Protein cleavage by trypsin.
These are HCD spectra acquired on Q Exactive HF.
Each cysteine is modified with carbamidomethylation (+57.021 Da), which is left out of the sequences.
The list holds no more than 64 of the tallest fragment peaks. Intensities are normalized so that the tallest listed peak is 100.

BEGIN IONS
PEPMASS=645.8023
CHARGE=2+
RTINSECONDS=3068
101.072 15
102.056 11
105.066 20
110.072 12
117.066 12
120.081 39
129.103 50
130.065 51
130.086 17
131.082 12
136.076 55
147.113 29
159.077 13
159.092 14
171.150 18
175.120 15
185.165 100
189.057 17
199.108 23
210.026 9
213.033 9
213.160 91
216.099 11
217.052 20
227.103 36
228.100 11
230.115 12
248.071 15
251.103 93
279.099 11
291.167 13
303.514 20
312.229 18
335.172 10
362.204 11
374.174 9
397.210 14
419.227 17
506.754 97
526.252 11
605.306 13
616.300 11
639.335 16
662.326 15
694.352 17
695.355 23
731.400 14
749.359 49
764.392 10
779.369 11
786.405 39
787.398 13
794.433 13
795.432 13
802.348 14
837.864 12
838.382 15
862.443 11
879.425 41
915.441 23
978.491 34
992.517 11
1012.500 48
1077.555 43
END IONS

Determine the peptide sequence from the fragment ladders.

In neutral form, the 2+ precursor at m/z 645.8023 has a mass of 1289.590 Da.

Starting from water plus a proton (19.018), the y series reads from the C-terminus:
y1 147.113: +128.095 = K
y3 397.210: +250.097 = a gap that fits S + Y (order open)
y4 526.252: +129.042 = E
y5 639.335: +113.083 = L/I
y6 786.405: +147.070 = F
y7 915.441: +129.036 = E
y8 1012.500: +97.059 = P
Subtracting the last y ion from MH+: 278.10 = a gap that fits D + Y, or F + M (order open)

What the steps support is <gap 278.10>PEFLE<gap 250.097>K; they leave the rest open. Each L may be isoleucine.

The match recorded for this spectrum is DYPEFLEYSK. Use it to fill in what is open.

278.10: DY, 278.090 by calculation
250.097: YS, 250.095 by calculation
Its calculated mass is 1289.582 Da, and the precursor gives 1289.590.

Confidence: 0.99
Explained peaks: y1 +K = 147.113; y3 +YS = 397.210; y4 +E = 526.252; y5 +L = 639.335; y6 +F = 786.405; y7 +E = 915.441; y8 +P = 1012.500; y8(2+) = 506.754; b2 +DY = 279.099; y1-H2O = 129.103; y1-NH3 = 130.086; a2 = 251.103; internal PEF = 374.174; internal PEFLE = 616.300; E immonium = 102.056; F immonium = 120.081; Y immonium = 136.076